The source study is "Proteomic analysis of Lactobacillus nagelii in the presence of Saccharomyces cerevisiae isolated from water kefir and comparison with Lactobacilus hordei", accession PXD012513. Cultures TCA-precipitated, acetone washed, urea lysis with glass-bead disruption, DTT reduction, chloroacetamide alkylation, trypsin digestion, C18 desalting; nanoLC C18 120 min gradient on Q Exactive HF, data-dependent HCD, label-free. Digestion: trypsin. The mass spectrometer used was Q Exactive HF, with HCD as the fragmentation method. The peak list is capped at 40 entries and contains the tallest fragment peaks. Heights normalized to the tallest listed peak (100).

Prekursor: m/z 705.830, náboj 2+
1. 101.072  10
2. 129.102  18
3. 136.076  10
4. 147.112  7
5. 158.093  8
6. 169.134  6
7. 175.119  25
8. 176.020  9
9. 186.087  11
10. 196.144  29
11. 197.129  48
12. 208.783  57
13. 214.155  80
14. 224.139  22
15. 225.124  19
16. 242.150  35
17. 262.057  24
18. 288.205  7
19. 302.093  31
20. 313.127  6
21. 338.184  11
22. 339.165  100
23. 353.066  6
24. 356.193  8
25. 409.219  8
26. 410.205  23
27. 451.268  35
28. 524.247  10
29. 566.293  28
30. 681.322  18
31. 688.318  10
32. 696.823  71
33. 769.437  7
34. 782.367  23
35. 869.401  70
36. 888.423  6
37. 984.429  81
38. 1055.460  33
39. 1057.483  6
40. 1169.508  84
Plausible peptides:
1) QLNADSTDDYLR (confident, 99%)
PTMs: none
Molecular formula: C58H91N17O24
Backbone bonds with an ion: 10 of 11
From protein: Holliday junction branch migration complex subunit RuvA (ruvA, A0A3Q8C946)
Protein positions: 181-192
Taxon: Liquorilactobacillus hordei
Precursor neutral mass: 1409.645 Da
Order not shown by the fragments: Q1-L2
Peak annotations: 175.119 = y1; 288.205 = y2; 451.268 = y3; 566.293 = y4; 681.322 = y5; 782.367 = y6; 869.401 = y7; 984.429 = y8; 1055.460 = y9; 1169.508 = y10; 242.150 = b2; 356.193 = b3; 158.093 = y1-NH3; 224.139 = b2-H2O; 225.124 = b2-NH3; 338.184 = b3-H2O; 339.165 = b3-NH3; 409.219 = b4-H2O; 410.205 = b4-NH3; 524.247 = b5-H2O; 101.072 = a1; 214.155 = a2; 696.823 = precursor-H2O 2+; 186.087 = internal-NA; 136.076 = Y immonium